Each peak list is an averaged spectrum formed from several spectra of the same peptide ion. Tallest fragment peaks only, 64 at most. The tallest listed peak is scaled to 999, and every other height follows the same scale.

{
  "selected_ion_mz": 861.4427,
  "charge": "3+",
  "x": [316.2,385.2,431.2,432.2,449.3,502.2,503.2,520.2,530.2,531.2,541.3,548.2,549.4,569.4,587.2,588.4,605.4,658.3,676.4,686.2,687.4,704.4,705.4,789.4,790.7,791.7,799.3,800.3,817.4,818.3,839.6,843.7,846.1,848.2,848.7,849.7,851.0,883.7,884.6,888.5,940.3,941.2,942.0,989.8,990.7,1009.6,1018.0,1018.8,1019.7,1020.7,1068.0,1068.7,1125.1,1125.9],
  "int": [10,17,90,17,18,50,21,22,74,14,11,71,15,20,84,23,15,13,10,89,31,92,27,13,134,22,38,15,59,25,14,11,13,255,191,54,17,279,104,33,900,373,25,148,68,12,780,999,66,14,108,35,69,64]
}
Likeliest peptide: EGFDVGVIADPLYILDNKAETFR, probability 0.90
Modified residues: none; Intensity explained: 59%; Bonds covered: 8 of 22; From protein: Long-chain fatty acid transport protein 5 (Slc27a5, Q9ES38)
Assignments: y13^2 = 790.7, y14^2 +D = 848.2, y15^2 +A = 883.7, y16^2 +I = 940.3, y17^2 +V = 989.8, y18^2 +G = 1018.0, y19^2 +V = 1068.0, y20^2 +D = 1125.1, b5 = 548.2, b7 +GV = 704.4, b8 +I = 817.4, b9 +A = 888.5, b4-18 = 431.2, b5-18 = 530.2, b6-18 = 587.2, b7-18 = 686.2, b8-18 = 799.3, a5 = 520.2, b4-18 M+1 = 432.2, b5-18 M+1 = 531.2, b7 M+1 = 705.4, b8-18 M+1 = 800.3, b8 M+1 = 818.3

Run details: Taxon: Rattus norvegicus. Fragmentation type: CID. Fragments were measured at unit resolution, so match them within 0.5 m/z.